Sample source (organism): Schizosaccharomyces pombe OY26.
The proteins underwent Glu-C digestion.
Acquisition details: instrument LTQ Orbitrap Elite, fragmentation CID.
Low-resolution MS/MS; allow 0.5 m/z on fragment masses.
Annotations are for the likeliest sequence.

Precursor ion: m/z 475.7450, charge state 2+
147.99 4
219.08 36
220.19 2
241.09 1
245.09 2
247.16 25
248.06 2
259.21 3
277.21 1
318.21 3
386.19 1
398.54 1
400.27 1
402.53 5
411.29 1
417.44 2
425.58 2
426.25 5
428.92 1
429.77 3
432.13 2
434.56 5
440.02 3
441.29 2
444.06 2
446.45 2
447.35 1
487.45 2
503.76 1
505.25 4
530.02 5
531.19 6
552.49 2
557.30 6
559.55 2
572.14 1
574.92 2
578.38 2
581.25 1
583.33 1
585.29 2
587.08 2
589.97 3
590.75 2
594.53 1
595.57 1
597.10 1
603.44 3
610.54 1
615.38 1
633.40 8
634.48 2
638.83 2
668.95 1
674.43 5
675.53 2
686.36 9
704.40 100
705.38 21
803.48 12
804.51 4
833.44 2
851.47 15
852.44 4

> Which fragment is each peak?
y1 +E (147.99); y4 +LDE (505.25); y5 +K (633.40); y6 +A (704.40); y7 +F (851.47); y7(2+) (426.25); b2 +VF (247.16); b3 +A (318.21); b4 +K (446.45); b6 +LD (674.43); b7 +E (803.48); y2-H2O (259.21); y6-H2O (686.36); a2 (219.08); y5 M+1 (634.48); b6 M+1 (675.53); y6 M+1 (705.38); b7 M+1 (804.51); y7 M+1 (852.44)

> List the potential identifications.
VFAKLDEE
Probability correct: 0.99

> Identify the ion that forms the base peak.
m/z 704.40 is y6: the last 6 residues (AKLDEE), charge 1+.

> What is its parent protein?
Uncharacterized oxidoreductase C215.11c (SPBC215.11c, O94315), residues 282 to 289.

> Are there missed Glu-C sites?
No cut occurred after E7, so the count is 1.